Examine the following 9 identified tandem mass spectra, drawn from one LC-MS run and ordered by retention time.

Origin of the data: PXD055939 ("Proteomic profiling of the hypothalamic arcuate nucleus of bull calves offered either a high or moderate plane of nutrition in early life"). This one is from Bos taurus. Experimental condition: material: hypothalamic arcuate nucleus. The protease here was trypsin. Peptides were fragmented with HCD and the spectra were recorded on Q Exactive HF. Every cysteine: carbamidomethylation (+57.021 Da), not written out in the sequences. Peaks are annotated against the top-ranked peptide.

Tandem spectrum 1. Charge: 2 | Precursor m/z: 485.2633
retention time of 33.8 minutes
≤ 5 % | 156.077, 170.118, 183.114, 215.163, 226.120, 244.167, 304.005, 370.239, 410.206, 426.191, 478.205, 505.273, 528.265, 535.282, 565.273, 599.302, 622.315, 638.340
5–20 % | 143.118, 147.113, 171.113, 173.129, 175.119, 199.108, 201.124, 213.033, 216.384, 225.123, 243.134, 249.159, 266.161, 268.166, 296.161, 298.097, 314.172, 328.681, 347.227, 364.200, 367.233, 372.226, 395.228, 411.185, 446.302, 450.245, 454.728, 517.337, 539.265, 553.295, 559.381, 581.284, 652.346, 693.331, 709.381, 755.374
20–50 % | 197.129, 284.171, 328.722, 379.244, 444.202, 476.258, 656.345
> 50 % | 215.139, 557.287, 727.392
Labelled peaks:
147.113,y1 +K
284.171,y2 +H
444.202,y3 +C
557.287,y4 +L
328.681,y5^2+ +V
727.392,y6 +A
364.200,y6^2+
243.134,b2 +EI
314.172,b3 +A
266.161,y2-H2O
426.191,y3-H2O
225.123,b2-H2O
296.161,b3-H2O
395.228,b4-H2O
215.139,a2
476.258,parent-H2O^2+
143.118,internal AV-CO
171.113,internal AV
298.097,internal CH
Proposed peptide: EIAVLCHK (99%)
Mods: only the fixed ones | Elemental formula: C42H72N12O12S | Species: Bos taurus | Neutral mass: 968.512 Da

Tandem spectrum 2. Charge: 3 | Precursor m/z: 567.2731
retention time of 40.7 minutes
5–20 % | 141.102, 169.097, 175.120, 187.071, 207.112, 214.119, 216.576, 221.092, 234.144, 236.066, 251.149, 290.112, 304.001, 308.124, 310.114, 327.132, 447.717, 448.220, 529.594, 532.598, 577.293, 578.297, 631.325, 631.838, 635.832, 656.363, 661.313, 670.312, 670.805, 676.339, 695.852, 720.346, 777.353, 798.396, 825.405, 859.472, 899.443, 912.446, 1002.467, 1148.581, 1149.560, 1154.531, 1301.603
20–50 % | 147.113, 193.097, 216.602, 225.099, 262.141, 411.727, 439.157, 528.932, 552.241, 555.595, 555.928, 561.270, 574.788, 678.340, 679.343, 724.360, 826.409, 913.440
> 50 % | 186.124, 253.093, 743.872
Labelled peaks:
147.113,y1 +K
262.141,y2 +D
411.727,y7^2+
574.788,y10^2+ +PND
631.325,y11^2+ +L
695.852,y12^2+ +E
724.360,y13^2+ +G
528.932,y14^3+ +H
253.093,b2 +DH
310.114,b3 +G
439.157,b4 +E
552.241,b5 +L
777.353,b14^2+
225.099,a2
561.270,parent-H2O^3+
327.132,internal PND
Proposed peptide: DHGELPNDGRFTVDK (99%)
Mods: none | Elemental formula: C72H110N22O26 | Species: Bos taurus | Neutral mass: 1698.797 Da
Looks chimeric with: GYSFTTTAER/2 at m/z 566.77, with y1 175.120, b2 221.092, b3 308.124, y5 577.293, y6 678.340, y7 825.405, y8 912.446

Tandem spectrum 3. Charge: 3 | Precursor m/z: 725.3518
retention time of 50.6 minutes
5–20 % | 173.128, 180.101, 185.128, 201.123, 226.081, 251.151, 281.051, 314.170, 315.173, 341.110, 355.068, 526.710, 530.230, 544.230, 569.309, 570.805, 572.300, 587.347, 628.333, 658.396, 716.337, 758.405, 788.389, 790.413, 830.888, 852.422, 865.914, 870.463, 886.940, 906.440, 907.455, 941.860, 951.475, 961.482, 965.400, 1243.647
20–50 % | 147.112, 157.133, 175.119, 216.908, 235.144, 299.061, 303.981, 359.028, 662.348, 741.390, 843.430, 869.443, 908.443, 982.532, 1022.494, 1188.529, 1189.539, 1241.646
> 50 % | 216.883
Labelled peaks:
147.112,y1 +K
741.390,y6
869.443,y7 +Q
982.532,y8 +L
570.805,y10^2+ +SA
1241.646,y11 +T
865.914,y15^2+
201.123,b2 +LS
852.422,y7-NH3
662.348,y12-NH3^2+
173.128,a2
Proposed peptide: LSNENM[Oxidation]EVTSALQSEQHIK (90%)
Mods: oxidation on M6 | Elemental formula: C89H148N26O35S | Species: Bos taurus | Neutral mass: 2173.034 Da

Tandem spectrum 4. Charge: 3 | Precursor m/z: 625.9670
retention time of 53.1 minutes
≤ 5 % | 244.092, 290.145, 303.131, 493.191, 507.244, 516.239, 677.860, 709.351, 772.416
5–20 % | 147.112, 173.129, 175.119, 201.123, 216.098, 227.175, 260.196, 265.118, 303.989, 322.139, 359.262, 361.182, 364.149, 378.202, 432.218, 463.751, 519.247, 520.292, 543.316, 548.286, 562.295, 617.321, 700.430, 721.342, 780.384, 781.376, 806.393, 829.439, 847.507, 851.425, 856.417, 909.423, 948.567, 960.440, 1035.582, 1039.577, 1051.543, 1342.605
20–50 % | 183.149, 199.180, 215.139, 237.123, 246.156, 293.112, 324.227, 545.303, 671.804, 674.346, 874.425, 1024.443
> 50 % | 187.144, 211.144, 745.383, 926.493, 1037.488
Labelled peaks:
175.119,y1 +R
290.145,y2 +D
516.239,y4 +PE
1342.605,y12
671.804,y12^2+
721.342,y13^2+ +V
806.393,y15^2+ +GL
265.118,b2 +TY
322.139,b3 +G
237.123,a2
Proposed peptide: TYGLVPAAGEHYTPEDR (90%)
Mods: none | Elemental formula: C83H122N22O28 | Species: Bos taurus | Neutral mass: 1874.879 Da
Looks chimeric with: TLYEAELADAR/2 at m/z 626.31, with b2 215.139, y2 246.156, y3 361.182, b3 378.202, y4 432.218, b4 507.244, y5 545.303, y6 674.346, y7 745.383, y8 874.425, y9 1037.488

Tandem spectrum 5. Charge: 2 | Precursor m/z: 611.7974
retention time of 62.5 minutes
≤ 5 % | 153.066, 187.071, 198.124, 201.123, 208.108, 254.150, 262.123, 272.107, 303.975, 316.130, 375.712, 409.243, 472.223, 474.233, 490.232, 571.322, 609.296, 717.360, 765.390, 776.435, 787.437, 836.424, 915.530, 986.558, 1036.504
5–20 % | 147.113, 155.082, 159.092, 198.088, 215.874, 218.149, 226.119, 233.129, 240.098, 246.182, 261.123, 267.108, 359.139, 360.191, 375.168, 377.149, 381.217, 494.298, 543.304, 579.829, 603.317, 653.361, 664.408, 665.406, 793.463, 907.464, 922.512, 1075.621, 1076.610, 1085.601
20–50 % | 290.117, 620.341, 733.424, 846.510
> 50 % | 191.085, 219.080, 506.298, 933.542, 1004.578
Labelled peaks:
609.296,y5
765.390,y7 +GV
836.424,y8 +A
907.464,y9 +A
1036.504,y10 +E
316.130,b2 +WE
159.092,immonium W
Proposed peptide: WEAAGVAESFR (90%)
Mods: none | Elemental formula: C55H79N15O17 | Neutral mass: 1221.580 Da
Looks chimeric with: M[Oxidation]AASLLNPYVK/2 at m/z 611.83, with y1 147.113, b2 219.080, y2 246.182, b3 290.117, b4 377.149, y3 409.243, b5 490.232, y4 506.298, b6 603.317, y5 620.341, b7 717.360, y6 733.424, y7 846.510, y8 933.542, y9 1004.578, y10 1075.621

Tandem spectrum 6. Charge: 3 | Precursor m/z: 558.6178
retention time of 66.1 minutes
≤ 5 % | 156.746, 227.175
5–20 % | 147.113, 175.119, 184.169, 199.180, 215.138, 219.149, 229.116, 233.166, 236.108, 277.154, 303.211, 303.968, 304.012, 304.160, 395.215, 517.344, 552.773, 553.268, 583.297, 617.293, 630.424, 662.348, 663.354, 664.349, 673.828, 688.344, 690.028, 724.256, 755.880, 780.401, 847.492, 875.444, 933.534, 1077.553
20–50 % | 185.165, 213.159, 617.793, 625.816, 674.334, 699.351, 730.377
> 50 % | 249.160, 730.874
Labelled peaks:
147.113,y1 +K
303.211,y2 +R
517.344,y4 +TI
630.424,y5 +L
933.534,y8 +SSE
625.816,y11^2+ +SDD
699.351,y12^2+ +F
755.880,y13^2+ +L
277.154,b2 +YL
617.293,y11-NH3^2+
249.160,a2
Proposed peptide: YLFSDDSSELTIRK (99%)
Mods: none | Elemental formula: C74H116N18O26 | Species: Bos taurus | Neutral mass: 1672.832 Da

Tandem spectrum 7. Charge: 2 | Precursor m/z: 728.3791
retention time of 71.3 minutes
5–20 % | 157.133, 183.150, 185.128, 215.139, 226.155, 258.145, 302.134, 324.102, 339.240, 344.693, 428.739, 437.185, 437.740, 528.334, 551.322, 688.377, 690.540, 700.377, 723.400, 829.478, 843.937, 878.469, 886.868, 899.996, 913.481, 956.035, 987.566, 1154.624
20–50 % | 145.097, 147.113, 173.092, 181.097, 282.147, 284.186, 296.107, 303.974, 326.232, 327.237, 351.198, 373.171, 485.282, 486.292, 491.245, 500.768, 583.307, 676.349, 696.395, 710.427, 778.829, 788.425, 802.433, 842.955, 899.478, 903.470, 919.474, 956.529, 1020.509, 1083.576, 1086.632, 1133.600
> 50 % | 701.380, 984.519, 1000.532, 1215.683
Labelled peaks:
147.113,y1 +K
551.322,y4 +QLY
723.400,y6 +AT
984.519,y8 +NF
1083.576,y9 +V
1154.624,y10 +A
173.092,b2 +TA
302.134,b3 +E
373.171,b4 +A
145.097,a2
Proposed peptide: TAEAVNFATQLYK (99%)
Mods: none | Elemental formula: C66H102N16O21 | Species: Bos taurus | Neutral mass: 1454.744 Da
Looks chimeric with: CYLTMTQALEAR/2 at m/z 728.85, with b2 324.102, b3 437.185, y7 788.425, y9 1020.509, y10 1133.600

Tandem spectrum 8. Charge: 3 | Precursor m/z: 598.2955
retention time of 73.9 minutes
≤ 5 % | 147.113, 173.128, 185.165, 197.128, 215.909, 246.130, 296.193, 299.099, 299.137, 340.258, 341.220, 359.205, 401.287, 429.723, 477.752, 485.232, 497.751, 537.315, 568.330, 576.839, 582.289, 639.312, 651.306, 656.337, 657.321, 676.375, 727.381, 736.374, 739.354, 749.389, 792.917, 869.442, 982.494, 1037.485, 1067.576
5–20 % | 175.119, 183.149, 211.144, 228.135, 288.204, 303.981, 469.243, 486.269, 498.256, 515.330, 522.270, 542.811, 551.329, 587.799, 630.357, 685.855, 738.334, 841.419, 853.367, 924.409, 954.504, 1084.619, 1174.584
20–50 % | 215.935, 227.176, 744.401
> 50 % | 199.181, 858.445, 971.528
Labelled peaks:
175.119,y1 +R
359.205,y3 +PS
522.270,y4 +Y
651.306,y5 +E
738.334,y6 +S
853.367,y7 +D
924.409,y8 +A
1037.485,y9 +I
657.321,b7
299.099,b3-H2O
639.312,b7-H2O
739.354,b8-NH3
Proposed peptide: NDSLAGVVIADSEYPSR (90%)
Mods: none | Elemental formula: C76H121N21O29 | Species: Bos taurus | Neutral mass: 1791.865 Da

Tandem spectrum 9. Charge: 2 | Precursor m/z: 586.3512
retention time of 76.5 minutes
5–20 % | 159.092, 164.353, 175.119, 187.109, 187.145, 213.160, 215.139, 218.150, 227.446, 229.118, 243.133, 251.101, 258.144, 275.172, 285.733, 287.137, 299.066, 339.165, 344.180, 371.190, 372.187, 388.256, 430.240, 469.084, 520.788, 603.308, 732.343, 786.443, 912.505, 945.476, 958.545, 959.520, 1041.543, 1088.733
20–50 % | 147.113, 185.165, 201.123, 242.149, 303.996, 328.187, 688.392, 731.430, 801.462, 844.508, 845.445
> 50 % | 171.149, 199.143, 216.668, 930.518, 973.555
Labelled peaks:
147.113,y1 +K
275.172,y2 +Q
388.256,y3 +I
731.430,y6 +TEL
844.508,y7 +I
973.555,y8 +E
199.143,b2 +VV
328.187,b3 +E
258.144,y2-NH3
171.149,a2
344.180,internal EIT
Proposed peptide: VVEITELIQK (99%)
Mods: none | Elemental formula: C53H94N12O17 | Species: Bos taurus | Neutral mass: 1170.688 Da